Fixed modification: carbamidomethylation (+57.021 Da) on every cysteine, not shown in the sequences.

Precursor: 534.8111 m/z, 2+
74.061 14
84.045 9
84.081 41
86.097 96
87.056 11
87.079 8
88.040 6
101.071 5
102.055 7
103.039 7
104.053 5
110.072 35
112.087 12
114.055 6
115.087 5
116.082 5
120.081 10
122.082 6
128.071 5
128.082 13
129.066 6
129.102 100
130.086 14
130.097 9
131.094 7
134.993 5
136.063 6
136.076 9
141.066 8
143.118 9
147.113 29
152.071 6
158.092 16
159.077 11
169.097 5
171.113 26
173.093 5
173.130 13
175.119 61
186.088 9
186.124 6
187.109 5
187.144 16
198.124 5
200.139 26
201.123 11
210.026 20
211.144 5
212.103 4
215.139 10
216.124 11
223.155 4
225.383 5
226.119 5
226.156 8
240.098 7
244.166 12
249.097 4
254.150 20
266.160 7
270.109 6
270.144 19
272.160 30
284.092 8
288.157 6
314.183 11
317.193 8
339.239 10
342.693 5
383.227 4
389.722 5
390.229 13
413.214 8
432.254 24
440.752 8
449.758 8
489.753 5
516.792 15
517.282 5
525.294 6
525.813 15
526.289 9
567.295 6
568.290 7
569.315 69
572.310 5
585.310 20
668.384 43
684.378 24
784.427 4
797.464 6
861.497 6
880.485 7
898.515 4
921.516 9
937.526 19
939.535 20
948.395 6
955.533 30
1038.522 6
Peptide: IGTIVH[+15.9949]KER
Confidence: 0.75
Fragment matches:
86.097  imm L/I
175.119  y1
84.081  imm K-NH3
110.072  imm H
955.533  y8
272.160  b3
171.113  b2
432.254  y3
684.378  y5
254.150  b3-H2O
585.310  y4
937.526  y8-H2O
158.092  y1-NH3
525.813  p-H2O++
74.061  imm T
390.229  y6-H2O++
112.087  imm R-NH3
244.166  a3
84.045  imm E-H2O
143.118  a2
440.752  y7-H2O++
449.758  y7++
568.290  y4-NH3
102.055  imm E
797.464  y6
567.295  y4-H2O
342.693  y5++
898.515  y7

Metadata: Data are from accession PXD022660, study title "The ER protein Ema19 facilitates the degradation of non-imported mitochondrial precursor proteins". The study covers Chlamydomonas reinhardtii and Saccharomyces cerevisiae. Experimental condition: material: cell lysate; medium: full medium with 2% glucose; extract: GFP-Trap co-immunoprecipitation, on-bead tryptic digest. The digesting enzyme was trypsin. Measured on Q Exactive HF. Processing: isotope clusters collapsed and converted to charge 1; other peaks left as measured.